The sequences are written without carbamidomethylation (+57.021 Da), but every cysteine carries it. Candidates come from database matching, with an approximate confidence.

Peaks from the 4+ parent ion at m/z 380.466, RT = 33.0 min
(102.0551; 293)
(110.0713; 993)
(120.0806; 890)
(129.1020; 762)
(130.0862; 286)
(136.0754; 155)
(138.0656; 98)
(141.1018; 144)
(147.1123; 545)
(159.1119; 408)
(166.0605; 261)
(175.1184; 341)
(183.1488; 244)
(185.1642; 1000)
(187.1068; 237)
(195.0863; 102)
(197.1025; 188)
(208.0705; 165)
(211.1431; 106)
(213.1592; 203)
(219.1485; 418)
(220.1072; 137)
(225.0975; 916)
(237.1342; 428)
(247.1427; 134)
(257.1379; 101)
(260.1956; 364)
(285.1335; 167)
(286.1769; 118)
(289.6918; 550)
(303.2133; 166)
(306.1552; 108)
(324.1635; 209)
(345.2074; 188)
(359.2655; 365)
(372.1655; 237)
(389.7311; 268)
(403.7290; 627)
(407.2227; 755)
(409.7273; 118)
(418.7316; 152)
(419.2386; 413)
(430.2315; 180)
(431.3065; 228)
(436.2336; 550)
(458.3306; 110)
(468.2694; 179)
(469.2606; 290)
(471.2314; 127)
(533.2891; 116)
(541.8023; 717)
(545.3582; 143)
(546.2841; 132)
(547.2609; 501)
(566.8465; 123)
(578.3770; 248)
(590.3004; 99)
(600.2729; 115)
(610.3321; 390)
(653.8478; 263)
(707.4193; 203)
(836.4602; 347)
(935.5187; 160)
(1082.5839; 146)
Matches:
#1 LVSHFVEEFKRK | 0.99
Explained intensity: 72%
Cleavages seen: 11 of 11
Species: Homo sapiens
Fragment annotation: 102.0551 Imm-E, 110.0713 Imm-H, 120.0806 Imm-F, 129.1020 y1-H2O, 130.0862 y1-NH3, 147.1123 y1, 159.1119 internal VS-CO, 185.1642 a2, 187.1068 internal VS, 197.1025 internal SH-CO, 213.1592 b2, 219.1485 internal FV-CO, 225.0975 internal SH, 247.1427 internal FV, 257.1379 internal HF-CO, 285.1335 internal HF, 289.6918 y4^2, 303.2133 y2, 306.1552 internal VSH-H2O, 324.1635 internal VSH, 345.2074 y5-H2O^2, 372.1655 internal SHF, 407.2227 y9^3, 409.7273 y6-H2O^2, 418.7316 y6^2, 419.2386 b4-H2O, 431.3065 y3, 436.2336 y10^3, 468.2694 y7^2, 469.2606 y11^3, 471.2314 internal VSHF, 533.2891 y8-NH3^2, 541.8023 y8^2, 578.3770 y4, 610.3321 y9^2, 653.8478 y10^2, 707.4193 y5, 836.4602 y6, 935.5187 y7

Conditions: The sample was sourced from Homo sapiens. Recorded for this sample: material: ejaculated spermatozoa. Digested with trypsin. Fragmentation mode: HCD.